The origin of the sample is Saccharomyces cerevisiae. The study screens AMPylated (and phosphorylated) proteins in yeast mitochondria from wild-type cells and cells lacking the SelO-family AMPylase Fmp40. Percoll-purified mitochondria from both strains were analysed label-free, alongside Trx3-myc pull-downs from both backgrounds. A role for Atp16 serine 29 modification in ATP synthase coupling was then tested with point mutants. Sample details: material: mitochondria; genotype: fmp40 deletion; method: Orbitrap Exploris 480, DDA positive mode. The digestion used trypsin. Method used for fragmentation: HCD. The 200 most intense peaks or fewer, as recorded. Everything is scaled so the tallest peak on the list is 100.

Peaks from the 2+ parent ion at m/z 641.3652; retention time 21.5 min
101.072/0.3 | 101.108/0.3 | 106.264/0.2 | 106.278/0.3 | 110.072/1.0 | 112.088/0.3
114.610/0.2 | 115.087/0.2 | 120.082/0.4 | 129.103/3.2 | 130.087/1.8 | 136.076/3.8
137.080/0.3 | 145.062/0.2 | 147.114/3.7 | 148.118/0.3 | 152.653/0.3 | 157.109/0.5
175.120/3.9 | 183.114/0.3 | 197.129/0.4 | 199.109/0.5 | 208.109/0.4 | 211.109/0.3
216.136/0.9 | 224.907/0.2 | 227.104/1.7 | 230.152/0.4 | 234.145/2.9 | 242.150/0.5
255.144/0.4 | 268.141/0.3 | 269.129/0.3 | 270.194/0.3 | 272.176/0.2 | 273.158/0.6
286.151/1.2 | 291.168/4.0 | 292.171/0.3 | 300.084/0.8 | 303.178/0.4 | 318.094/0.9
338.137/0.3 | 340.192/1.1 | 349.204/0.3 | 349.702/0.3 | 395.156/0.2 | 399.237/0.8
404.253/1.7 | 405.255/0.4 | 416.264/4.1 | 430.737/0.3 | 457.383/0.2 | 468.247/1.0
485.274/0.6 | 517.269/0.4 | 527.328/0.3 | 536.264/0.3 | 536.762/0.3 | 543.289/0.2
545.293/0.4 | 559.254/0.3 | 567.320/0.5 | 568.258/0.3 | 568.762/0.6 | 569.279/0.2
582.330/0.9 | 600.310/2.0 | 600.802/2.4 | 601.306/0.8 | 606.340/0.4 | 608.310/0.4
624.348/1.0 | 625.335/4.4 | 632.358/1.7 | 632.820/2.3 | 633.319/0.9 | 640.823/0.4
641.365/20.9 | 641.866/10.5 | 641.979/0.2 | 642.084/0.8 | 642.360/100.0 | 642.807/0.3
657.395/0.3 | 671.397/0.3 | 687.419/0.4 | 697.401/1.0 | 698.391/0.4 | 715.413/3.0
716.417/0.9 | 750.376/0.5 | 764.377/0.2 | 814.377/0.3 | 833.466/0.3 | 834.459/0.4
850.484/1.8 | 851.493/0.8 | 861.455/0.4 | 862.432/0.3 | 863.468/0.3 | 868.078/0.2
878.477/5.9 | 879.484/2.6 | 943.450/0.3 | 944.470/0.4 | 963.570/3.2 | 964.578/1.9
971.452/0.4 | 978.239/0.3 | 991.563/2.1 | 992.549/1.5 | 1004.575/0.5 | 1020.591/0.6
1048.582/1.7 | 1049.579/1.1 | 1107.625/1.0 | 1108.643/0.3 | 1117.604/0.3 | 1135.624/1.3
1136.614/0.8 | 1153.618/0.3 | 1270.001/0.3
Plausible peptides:
- RLAVSSTYIGSK (firm)
Modifications: none; Intensity explained: 37%; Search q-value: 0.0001; Protein's organism: Saccharomyces cerevisiae; Precursor neutral mass: 1280.716 Da; Order not fixed by the main ion series: R1-L2, A3-S5, S6-T7
Assignments: 101.11 K immonium, 112.09 R-NH3 immonium, 129.10 y1-H2O, 130.09 y1-NH3, 136.08 Y immonium, 137.08 Y immonium iso1, 145.06 internal-GS, 147.11 y1, 148.12 y1 iso1, 216.14 y2-H2O, 234.15 y2, 270.19 b2, 273.16 y3-H2O, 291.17 y3, 292.17 y3 iso1, 349.20 b7-H2O^2, 404.25 y4, 405.26 y4 iso1, 430.74 b8-H2O^2, 527.33 b5, 567.32 y5, 632.36 precursor-H2O^2, 641.37 precursor^2, 641.87 precursor^2 iso1, 687.42 a7, 697.40 b7-H2O, 698.39 b7-NH3, 715.41 b7, 716.42 b7 iso1, 850.48 a8, 851.49 a8 iso1, 861.46 b8-NH3, 878.48 b8, 879.48 b8 iso1, 963.57 a9, 964.58 a9 iso1, 991.56 b9, 1020.59 a10, 1048.58 b10, 1049.58 b10 iso1, 1107.63 a11, 1117.60 b11-H2O, 1135.62 b11